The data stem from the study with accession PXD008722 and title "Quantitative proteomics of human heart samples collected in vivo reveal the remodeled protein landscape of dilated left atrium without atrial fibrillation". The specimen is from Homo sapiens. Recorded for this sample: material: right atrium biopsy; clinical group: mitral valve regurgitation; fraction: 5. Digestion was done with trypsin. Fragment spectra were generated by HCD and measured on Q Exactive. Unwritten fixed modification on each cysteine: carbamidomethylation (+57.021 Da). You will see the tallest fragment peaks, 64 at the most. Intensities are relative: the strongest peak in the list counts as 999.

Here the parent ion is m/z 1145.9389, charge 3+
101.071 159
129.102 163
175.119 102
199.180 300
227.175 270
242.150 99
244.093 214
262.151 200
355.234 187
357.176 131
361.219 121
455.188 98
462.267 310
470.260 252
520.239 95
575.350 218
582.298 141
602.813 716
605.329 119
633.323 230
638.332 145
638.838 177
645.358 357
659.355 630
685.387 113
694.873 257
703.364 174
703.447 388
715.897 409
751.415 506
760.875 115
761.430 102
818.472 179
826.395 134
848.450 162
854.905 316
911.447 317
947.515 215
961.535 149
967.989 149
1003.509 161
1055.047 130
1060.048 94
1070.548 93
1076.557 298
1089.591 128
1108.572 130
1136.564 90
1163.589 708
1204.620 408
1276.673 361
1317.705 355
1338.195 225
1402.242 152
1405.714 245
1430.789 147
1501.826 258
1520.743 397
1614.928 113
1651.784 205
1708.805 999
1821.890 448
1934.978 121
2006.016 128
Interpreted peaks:
| m/z | ion |
|---|---|
| 1708.805 | y15 |
| 602.813 | b10^2 |
| 1163.589 | y10 |
| 659.355 | b11^2 |
| 751.415 | b13^2 |
| 1821.890 | y16 |
| 715.897 | b12^2 |
| 1204.620 | b10 |
| 1520.743 | y13 |
| 703.447 | y6 |
| 1276.673 | y11 |
| 1317.705 | b11 |
| 911.447 | y16^2 |
| 854.905 | y15^2 |
| 462.267 | y4 |
| 199.180 | a2 |
| 1076.557 | y9 |
| 227.175 | b2 |
| 1501.826 | b13 |
| 470.260 | b4 |
| 1405.714 | y12 |
| 633.323 | b5 |
| 1338.195 | y24^2 |
| 575.350 | y5 |
| 947.515 | y8 |
| 244.093 | internal QD |
| 1651.784 | y14 |
| 262.151 | y2 |
| 355.234 | b3 |
| 818.472 | y7 |
| 638.838 | y11^2 |
| 703.364 | y12^2 |
| 848.450 | b7 |
| 1003.509 | y18^2 |
| 101.071 | immonium Q |
| 1402.242 | y25^2 |
| 961.535 | b8 |
| 967.989 | y17^2 |
| 1430.789 | b12 |
| 582.298 | y10^2 |
| 826.395 | y14^2 |
| 357.176 | internal LQD |
| 2006.016 | y18 |
| 1089.591 | b9 |
| 361.219 | y3 |
| 1934.978 | y17 |
| 605.329 | a5 |
| 760.875 | y13^2 |
| 175.119 | y1 |
| 242.150 | internal LQ |
| 520.239 | internal LQDY |
| 1060.048 | y19^2 |
| 1070.548 | y28^3 |
Top candidate: ILQDYKSLQDIIAILGMDELSEEDKLTVSR (prob. 0.99)
Modified residues: none
Elemental formula: C150H251N37O52S
Calculated mass: 3434.7855 Da
Share of listed intensity explained: 89%
Cleavages seen: 28 of 29
Protein match: ATP synthase F(1) complex subunit beta, mitochondrial (ATP5F1B, P06576)
Position in protein: 427-456
Organism: Homo sapiens
Order not fixed by the main ion series: none